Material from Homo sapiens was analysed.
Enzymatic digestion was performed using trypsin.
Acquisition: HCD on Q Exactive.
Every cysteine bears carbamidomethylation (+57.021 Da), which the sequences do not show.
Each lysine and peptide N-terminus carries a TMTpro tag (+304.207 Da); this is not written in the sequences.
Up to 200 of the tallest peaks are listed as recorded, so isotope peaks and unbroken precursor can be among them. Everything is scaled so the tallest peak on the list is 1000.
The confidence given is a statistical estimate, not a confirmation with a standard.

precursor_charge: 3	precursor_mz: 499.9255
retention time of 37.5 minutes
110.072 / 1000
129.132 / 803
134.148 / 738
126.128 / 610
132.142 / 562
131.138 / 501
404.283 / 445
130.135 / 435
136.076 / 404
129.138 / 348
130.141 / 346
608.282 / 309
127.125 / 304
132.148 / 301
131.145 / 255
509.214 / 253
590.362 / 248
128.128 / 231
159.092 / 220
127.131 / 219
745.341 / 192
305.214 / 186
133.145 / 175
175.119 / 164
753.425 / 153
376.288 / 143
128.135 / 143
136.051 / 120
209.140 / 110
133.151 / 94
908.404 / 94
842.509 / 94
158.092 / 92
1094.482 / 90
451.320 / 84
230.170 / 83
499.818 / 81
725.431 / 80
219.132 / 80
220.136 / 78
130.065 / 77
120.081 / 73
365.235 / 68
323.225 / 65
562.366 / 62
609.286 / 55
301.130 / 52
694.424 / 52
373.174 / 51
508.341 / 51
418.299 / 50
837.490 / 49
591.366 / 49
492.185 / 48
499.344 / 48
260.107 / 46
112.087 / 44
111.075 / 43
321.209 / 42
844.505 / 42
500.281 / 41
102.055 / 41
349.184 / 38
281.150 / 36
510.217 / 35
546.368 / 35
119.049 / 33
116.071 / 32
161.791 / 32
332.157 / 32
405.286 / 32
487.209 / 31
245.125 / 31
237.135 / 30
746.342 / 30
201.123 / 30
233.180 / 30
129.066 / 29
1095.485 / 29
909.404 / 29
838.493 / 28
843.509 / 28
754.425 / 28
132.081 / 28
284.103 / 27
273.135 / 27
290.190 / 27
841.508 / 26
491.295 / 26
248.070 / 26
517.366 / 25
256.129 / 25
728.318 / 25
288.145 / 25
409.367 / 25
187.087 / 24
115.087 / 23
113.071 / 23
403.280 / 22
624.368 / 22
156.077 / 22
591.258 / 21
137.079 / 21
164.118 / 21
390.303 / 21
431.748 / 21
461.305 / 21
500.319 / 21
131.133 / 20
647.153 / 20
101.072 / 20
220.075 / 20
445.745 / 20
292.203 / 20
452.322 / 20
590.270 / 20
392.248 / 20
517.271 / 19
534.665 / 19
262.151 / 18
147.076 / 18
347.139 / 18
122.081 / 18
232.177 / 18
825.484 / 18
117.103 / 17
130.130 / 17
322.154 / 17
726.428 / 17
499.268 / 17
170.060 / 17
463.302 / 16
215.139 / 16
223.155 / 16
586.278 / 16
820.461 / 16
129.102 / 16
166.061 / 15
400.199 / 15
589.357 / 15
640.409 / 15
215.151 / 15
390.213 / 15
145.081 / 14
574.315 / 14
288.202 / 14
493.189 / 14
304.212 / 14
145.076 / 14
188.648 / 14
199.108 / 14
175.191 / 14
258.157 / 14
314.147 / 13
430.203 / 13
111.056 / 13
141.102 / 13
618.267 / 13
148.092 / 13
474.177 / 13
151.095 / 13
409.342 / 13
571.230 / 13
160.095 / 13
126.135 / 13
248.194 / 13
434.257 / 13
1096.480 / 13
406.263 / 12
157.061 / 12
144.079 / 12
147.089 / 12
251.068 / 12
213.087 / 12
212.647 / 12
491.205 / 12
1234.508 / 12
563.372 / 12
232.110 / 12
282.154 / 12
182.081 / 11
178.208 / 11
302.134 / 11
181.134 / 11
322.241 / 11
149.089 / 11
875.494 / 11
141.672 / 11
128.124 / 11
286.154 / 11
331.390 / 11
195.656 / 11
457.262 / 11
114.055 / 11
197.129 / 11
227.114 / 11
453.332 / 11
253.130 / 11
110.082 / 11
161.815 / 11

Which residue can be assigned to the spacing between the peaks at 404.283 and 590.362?
Subtraction gives 186.079, which matches the residue mass of tryptophan (W) (186.079).

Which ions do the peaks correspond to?
- imm. H, 110.072
- imm. H M+1, 111.075
- imm. R-NH3, 112.087
- reporter ion, 126.128
- reporter ion, 126.135
- reporter ion, 127.125
- reporter ion, 127.131
- reporter ion, 128.124
- reporter ion, 128.128
- reporter ion, 128.135
- reporter ion, 129.132
- reporter ion, 129.138
- reporter ion, 130.130
- reporter ion, 130.135
- reporter ion, 130.141
- reporter ion, 131.133
- reporter ion, 131.138
- reporter ion, 131.145
- reporter ion, 132.142
- reporter ion, 132.148
- reporter ion, 133.145
- reporter ion, 133.151
- reporter ion, 134.148
- imm. Y, 136.076
- imm. Y M+1, 137.079
- y1-NH3, 158.092
- imm. W, 159.092
- imm. W M+1, 160.095
- y1, 175.119
- internal HV-CO, 209.140
- internal CS-CO, 220.075
- internal VC-CO, 232.110
- internal HV, 237.135
- y2-NH3, 245.125
- internal CS, 248.070
- internal VC, 260.107
- y2, 262.151
- internal YH-CO, 273.135
- internal YH, 301.130
- internal YH M+1, 302.134
- tag ion, 305.214
- y3-NH3, 332.157
- internal VCS, 347.139
- y3, 349.184
- y6 2+, 373.174
- a1, 376.288
- internal YHV, 400.199
- b1, 404.283
- b1 M+1, 405.286
- b4 2+, 445.745
- internal WYH, 487.209
- y4-H2O, 491.205
- y4-NH3, 492.185
- y4-NH3 M+1, 493.189
- y4, 509.214
- y4 M+1, 510.217
- a2, 562.366
- a2 M+1, 563.372
- internal WYHV, 586.278
- y5-H2O, 590.270
- b2, 590.362
- y5-NH3, 591.258
- b2 M+1, 591.366
- y5, 608.282
- y5 M+1, 609.286
- a3, 725.431
- a3 M+1, 726.428
- y6-NH3, 728.318
- y6, 745.341
- y6 M+1, 746.342
- b3, 753.425
- b3 M+1, 754.425
- y7, 908.404
- y7 M+1, 909.404
- y8, 1094.482
- y8 M+1, 1095.485
- y8 M+2, 1096.480

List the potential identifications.
- VWYHVCSSR	0.99

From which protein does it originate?
ATP-dependent RNA helicase DDX1 (DDX1, Q92499), residues 626 to 634.

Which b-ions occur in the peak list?
b1, b2, b3 and b4.

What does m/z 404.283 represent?
m/z 404.283 is assigned as b1, that is, the first residue (V), charge 1+.